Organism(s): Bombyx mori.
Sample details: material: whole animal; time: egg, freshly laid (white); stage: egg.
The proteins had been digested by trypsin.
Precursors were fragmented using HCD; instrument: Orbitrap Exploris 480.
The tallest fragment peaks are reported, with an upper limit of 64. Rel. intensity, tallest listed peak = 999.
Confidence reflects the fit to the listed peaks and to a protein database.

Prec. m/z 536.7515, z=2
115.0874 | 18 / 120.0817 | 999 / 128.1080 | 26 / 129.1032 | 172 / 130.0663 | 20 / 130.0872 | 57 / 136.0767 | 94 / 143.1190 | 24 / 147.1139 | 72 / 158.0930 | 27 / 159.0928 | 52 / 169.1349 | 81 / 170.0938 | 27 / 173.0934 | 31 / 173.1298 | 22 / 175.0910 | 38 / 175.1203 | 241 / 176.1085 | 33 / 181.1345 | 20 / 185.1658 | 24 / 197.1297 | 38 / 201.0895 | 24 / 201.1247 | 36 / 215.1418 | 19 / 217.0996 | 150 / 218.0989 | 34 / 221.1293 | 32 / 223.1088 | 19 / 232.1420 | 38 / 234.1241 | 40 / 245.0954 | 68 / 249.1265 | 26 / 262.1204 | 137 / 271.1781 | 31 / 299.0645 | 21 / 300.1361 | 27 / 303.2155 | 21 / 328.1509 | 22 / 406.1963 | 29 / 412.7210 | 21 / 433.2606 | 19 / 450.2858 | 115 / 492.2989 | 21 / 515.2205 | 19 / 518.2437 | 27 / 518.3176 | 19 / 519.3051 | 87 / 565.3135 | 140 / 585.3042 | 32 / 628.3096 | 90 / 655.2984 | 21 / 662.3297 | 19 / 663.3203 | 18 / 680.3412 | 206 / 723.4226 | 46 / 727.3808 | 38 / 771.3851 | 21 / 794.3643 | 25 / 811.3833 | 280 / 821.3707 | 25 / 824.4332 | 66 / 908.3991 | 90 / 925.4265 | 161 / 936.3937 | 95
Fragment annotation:
  175.1203 y1 +R
  303.2155 y2 +K
  450.2858 y3 +F
  565.3135 y4 +D
  680.3412 y5 +D
  811.3833 y6 +M
  406.1963 y6^2
  925.4265 y7 +N
  262.1204 b2 +FN
  158.0930 y1-NH3
  433.2606 y3-NH3
  662.3297 y5-H2O
  663.3203 y5-NH3
  908.3991 y7-NH3
  245.0954 b2-NH3
  234.1241 a2
  120.0817 imm. F
Plausible peptides:
1. FNMDDFKR [near certain, 99%]
Modified residues: none
Formula: C47H69N13O14S
Calculated mass: 1071.4808 Da
Precursor mass error: +7.2 ppm
Bonds covered: 7 of 7
Peptide ends: one end was not made by the enzyme